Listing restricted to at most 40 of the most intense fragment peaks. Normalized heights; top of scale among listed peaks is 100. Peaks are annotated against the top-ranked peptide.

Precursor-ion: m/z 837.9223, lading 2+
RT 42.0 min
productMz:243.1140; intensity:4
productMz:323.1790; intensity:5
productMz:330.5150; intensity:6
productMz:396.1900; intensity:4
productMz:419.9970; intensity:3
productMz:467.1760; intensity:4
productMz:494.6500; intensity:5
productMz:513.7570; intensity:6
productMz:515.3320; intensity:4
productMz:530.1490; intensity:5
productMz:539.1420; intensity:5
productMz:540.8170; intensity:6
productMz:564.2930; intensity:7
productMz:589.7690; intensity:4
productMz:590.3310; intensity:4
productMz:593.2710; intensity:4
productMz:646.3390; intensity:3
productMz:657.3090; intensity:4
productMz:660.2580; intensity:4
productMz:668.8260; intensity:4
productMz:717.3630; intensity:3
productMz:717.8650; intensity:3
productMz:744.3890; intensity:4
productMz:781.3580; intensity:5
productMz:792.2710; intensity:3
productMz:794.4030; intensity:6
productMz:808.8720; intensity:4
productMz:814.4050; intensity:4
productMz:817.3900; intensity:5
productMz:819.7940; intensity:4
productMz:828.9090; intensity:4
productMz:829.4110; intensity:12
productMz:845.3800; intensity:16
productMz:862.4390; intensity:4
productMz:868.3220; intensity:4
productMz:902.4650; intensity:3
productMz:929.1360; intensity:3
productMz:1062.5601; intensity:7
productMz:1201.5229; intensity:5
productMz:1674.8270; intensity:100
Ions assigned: 1062.5601 y9 | 717.3630 y12++ +YAH | 794.4030 y14++ +PG | 1201.5229 b11 | 828.9090 parent-H2O++ | 829.4110 parent-NH3++ | 1674.8270 parent | 717.8650 y12++ iso1
Candidates:
* SPGYAHLQMTDVISR (prob. 90%)
Chemical formula: C72H115N21O23S
Mass error: +6.3 ppm
Share of listed intensity explained: 48%
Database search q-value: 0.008
From protein: NADH dehydrogenase subunit 7 (CHLRE_09g405850v5, Q6V9A8)
Location: 430-444
Taxon: Chlamydomonas reinhardtii
Measured neutral mass: 1673.830 Da
Order taken from the database: P2-G3, Y4-H6, L7-D11, V12-R15

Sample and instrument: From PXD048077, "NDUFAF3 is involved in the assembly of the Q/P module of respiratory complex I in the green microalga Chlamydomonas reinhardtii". The sample was prepared from Chlamydomonas reinhardtii. Experimental condition: material: purified mitochondria; extract: immunoprecipitation eluate. The sample was digested using trypsin. MS/MS acquired on Q Exactive.